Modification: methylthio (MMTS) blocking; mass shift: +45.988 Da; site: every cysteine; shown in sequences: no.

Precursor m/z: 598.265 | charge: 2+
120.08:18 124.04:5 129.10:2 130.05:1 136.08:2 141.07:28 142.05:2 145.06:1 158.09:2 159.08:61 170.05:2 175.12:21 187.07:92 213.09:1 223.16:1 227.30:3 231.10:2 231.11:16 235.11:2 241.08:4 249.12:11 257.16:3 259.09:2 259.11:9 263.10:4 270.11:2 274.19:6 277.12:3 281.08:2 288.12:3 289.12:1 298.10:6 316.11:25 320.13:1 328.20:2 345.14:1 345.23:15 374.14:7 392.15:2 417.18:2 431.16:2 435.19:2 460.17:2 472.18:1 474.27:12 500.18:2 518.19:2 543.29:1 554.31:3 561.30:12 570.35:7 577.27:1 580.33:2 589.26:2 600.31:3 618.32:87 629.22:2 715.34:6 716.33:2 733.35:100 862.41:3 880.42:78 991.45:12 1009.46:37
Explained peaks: y1 (175.12) | y2 (274.19) | y3 (345.23) | y4 (474.27) | y5 (561.30) | y6 (618.32) | y7 (733.35) | y8 (880.42) | y9 (1009.46) | b2 (187.07) | b3 (316.11) | y1-NH3 (158.09) | y2-NH3 (257.16) | y3-NH3 (328.20) | y5-H2O (543.29) | y6-H2O (600.31) | y7-H2O (715.34) | y7-NH3 (716.33) | y8-H2O (862.41) | y9-H2O (991.45) | b3-H2O (298.10) | a2 (159.08) | a3 (288.12) | p-H2O^2 (589.26) | internal-GS (145.06) | internal-EE-CO (231.10) | internal-FD-CO (235.11) | internal-EE-H2O (241.08) | internal-EF-CO (249.12) | internal-EE (259.09) | internal-EF-H2O (259.11) | internal-FD (263.10) | internal-EF (277.12) | internal-FDG (320.13) | internal-GSEA (345.14) | internal-EFD-H2O (374.14) | internal-EFD (392.15) | imm F (120.08)
Interpretation: GEEFDGSEAVR (prob. 99%)
Chemical formula: C49H74N14O21
Share of listed intensity explained: 87%
Bond coverage: 9 of 10
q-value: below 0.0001
Neutral mass: 1194.515 Da
Order not fixed by the main ion series: G1-E2

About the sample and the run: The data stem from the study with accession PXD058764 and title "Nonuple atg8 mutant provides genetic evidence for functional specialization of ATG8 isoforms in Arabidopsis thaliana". The sample is from Arabidopsis thaliana. Recorded for this sample: strain: Col-0; material: seedlings, 7-day-old; extract: streptavidin pull-down of biotinylated proteins, on-bead trypsin digest. The proteins had been digested by trypsin. Instrument used: Orbitrap Exploris 480. Fragmentation used: HCD.